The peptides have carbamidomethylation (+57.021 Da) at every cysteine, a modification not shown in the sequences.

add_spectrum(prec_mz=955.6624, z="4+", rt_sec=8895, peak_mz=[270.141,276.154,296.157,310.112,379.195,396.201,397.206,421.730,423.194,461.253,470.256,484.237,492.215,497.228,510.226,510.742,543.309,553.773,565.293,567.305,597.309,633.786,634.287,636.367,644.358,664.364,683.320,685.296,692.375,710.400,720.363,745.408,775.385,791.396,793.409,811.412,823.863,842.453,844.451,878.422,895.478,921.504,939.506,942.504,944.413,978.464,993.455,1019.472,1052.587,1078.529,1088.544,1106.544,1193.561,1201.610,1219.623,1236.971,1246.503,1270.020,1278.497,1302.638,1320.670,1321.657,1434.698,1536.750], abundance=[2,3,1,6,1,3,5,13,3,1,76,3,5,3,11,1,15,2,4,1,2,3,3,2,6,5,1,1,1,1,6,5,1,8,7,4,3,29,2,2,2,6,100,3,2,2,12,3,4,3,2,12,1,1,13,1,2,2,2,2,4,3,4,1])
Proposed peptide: GHDLSPLASDILTNTS(+79.97)GS(+79.97)M(+15.99)DEGDDYLPPTTPAVEK, probability 30%; alternatively GHDLSPLASDILTNT(+79.97)S(+79.97)GSM(+15.99)DEGDDYLPPTTPAVEK, probability 20%; alternatively GHDLSPLASDILTNT(+79.97)SGS(+79.97)M(+15.99)DEGDDYLPPTTPAVEK, probability 20%; alternatively GHDLSPLASDILTNTS(+79.97)GSM(+15.99)DEGDDY(+79.97)LPPTTPAVEK, probability 10%; alternatively something else, probability 20%
Precursor neutral mass: 3818.620 Da
Matched peaks for the first candidate: 276.154: y2 | 543.309: y5 | 644.358: y6 | 745.408: y7 | 842.453: y8 | 421.730: y8 2+ | 939.506: y9 | 470.256: y9 2+ | 1052.587: y10 | 310.112: b3 | 423.194: b4 | 510.226: b5 | 720.363: b7 | 791.396: b8 | 396.201: b8 2+ | 878.422: b9 | 993.455: b10 | 497.228: b10 2+ | 1106.544: b11 | 553.773: b11 2+ | 1219.623: b12 | 1320.670: b13 | 1434.698: b14 | 921.504: y9-H2O | 461.253: y9-H2O 2+ | 492.215: b5-H2O | 1201.610: b12-H2O | 270.141: internal TPA | 296.157: internal PPT | 397.206: internal PPTT | 484.237: internal PLASD | 565.293: internal PPTTPA | 567.305: internal PTTPAV

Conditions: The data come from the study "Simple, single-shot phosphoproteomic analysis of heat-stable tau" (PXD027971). Species listed for the study: Macaca mulatta and Rattus norvegicus. The peptides result from digestion with trypsin. Spectrometer: Q Exactive.